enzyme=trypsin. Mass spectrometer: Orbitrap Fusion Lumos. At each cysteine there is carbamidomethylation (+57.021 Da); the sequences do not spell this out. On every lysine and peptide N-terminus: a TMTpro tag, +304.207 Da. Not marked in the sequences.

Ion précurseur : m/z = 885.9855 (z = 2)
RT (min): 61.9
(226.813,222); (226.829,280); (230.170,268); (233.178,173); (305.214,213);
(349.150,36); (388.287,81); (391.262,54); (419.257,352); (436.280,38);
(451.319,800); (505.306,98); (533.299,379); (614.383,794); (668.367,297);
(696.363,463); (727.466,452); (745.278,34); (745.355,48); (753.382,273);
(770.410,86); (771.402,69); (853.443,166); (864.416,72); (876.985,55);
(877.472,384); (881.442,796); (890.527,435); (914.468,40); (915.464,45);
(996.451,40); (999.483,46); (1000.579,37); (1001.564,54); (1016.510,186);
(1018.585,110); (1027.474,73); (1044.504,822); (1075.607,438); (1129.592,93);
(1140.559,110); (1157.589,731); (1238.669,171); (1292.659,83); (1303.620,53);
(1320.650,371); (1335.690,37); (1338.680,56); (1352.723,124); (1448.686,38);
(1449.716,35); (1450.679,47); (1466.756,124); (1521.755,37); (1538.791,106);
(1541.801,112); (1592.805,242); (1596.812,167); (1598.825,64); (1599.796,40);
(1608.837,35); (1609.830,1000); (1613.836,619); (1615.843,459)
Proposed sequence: NNYGQYLYK
Posterior probability: 99%
Mods: only the fixed ones
Calculated mass: 1769.9598 Da
Error: -1.9 ppm
Explained intensity: 67%
Bond coverage: 8 of 8
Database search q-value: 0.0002
Measured neutral mass: 1769.956 Da
Assignments:
1044.504: b6
451.319: y1
881.442: b5
614.383: y2
1157.589: b7
696.363: b3
727.466: y3
1075.607: y6
890.527: y4
877.472: p-NH3++
533.299: b2
1320.650: b8
419.257: b1
668.367: a3
753.382: b4
305.214: whole tag
1016.510: a6
1238.669: y7
853.443: a5
1352.723: y8
1018.585: y5
1140.559: b7-NH3
505.306: a2
1129.592: a7
1292.659: a8
1027.474: b6-NH3
864.416: b5-NH3
876.985: p-H2O++
1001.564: y5-NH3
391.262: a1
1303.620: b8-NH3
1335.690: y8-NH3
349.150: internal YGQ